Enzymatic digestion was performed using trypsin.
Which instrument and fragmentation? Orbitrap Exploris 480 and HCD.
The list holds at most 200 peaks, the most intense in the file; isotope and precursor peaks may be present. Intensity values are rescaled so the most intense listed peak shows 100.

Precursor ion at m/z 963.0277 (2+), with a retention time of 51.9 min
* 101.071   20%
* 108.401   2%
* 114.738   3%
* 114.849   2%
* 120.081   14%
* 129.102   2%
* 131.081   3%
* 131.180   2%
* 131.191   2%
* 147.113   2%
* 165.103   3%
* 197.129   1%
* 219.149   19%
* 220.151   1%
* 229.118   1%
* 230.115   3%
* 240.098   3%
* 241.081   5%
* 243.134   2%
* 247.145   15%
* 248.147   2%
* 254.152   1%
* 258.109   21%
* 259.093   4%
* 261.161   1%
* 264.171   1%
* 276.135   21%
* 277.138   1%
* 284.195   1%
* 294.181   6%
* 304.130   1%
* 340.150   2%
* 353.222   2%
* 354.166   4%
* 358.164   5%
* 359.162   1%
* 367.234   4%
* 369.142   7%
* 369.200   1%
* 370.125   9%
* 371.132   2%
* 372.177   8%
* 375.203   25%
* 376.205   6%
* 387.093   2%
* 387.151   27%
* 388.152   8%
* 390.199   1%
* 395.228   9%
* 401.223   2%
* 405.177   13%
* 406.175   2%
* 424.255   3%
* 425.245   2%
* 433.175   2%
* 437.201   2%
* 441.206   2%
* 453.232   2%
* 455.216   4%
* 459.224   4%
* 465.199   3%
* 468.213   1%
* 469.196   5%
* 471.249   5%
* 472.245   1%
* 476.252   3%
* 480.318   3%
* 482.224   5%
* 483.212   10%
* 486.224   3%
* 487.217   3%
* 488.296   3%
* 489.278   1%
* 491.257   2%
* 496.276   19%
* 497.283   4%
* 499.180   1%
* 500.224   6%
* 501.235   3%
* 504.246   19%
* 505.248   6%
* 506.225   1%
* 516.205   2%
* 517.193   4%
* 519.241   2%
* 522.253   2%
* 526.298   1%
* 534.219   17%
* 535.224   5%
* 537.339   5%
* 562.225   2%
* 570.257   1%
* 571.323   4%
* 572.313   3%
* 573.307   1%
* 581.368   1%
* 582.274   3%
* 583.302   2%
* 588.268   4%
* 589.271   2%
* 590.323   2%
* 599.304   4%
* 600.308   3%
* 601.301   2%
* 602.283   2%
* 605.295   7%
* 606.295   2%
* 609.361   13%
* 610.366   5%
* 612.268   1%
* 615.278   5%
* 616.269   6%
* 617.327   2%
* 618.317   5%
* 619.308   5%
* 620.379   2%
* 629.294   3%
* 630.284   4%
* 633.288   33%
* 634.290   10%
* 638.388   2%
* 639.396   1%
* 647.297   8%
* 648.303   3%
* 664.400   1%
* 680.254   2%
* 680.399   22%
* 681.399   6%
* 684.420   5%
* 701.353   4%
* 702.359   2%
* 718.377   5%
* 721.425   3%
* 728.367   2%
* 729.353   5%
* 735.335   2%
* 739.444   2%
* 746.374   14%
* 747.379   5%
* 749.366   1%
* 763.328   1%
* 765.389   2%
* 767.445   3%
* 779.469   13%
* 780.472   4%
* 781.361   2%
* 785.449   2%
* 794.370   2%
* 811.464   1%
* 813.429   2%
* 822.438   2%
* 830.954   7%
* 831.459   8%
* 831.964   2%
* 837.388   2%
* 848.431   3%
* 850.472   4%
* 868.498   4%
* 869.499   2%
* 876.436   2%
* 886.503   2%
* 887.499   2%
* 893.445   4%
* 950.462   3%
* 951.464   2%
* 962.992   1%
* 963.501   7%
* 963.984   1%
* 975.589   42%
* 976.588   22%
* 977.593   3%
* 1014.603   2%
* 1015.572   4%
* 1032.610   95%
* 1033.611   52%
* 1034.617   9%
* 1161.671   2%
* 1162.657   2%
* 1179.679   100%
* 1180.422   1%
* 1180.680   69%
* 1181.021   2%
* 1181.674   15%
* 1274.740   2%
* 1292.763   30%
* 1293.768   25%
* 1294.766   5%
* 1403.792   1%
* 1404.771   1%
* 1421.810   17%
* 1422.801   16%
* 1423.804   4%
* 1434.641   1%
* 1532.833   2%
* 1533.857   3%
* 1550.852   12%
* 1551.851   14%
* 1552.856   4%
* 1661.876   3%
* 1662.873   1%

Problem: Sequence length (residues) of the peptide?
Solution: The peptide has 17 residues.

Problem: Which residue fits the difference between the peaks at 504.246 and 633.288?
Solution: The residue matching the gap of 129.042 is glutamate (E), residue mass 129.043.

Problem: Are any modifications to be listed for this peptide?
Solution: No modifications to list.

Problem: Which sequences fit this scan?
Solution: VFQEEIFGPVVALTTFK
Posterior probability: 99%

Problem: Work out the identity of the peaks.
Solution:
101.07	imm(Q)
120.08	imm(F)
129.10	y1-H2O
147.11	y1
197.13	PV internal
219.15	a2
220.15	a2 13C
230.12	QE-CO internal
240.10	QE-H2O internal
241.08	EE-H2O internal
243.13	EI internal
247.15	b2
248.15	b2 13C
254.15	GPV internal
258.11	QE internal
259.09	EE internal
261.16	IF internal
276.14	FQ internal
277.14	FQ internal 13C
294.18	y2
353.22	GPVV internal
354.17	EEI-H2O internal
367.23	PVVA internal
369.14	QEE-H2O internal
372.18	EEI internal
375.20	b3
376.21	b3 13C
387.15	QEE internal
388.15	QEE internal 13C
395.23	y3
405.18	FQE internal
476.25	a4
480.32	PVVAL internal
487.22	b4-NH3
488.30	y9++
496.28	y4
497.28	y4 13C
504.25	b4
505.25	b4 13C
534.22	FQEE internal
535.22	FQEE internal 13C
581.37	PVVALT internal
605.30	a5
606.30	a5 13C
609.36	y5
610.37	y5 13C
615.28	b5-H2O
616.27	b5-NH3
633.29	b5
634.29	b5 13C
680.40	y6
681.40	y6 13C
718.38	a6
728.37	b6-H2O
729.35	b6-NH3
746.37	b6
747.38	b6 13C
779.47	y7
780.47	y7 13C
830.95	y15-H2O++
831.46	y15-H2O++ 13C
831.96	y15-H2O++ 13C2
893.45	b7
950.46	b8
951.46	b8 13C
975.59	y9
976.59	y9 13C
977.59	y9 13C2
1014.60	y10-H2O
1032.61	y10
1033.61	y10 13C
1034.62	y10 13C2
1161.67	y11-H2O
1162.66	y11-NH3
1179.68	y11
1180.68	y11 13C
1181.67	y11 13C2
1274.74	y12-H2O
1292.76	y12
1293.77	y12 13C
1294.77	y12 13C2
1403.79	y13-H2O
1404.77	y13-NH3
1421.81	y13
1422.80	y13 13C
1423.80	y13 13C2
1532.83	y14-H2O
1550.85	y14
1551.85	y14 13C
1552.86	y14 13C2
1661.88	y15-NH3
1662.87	y15-NH3 13C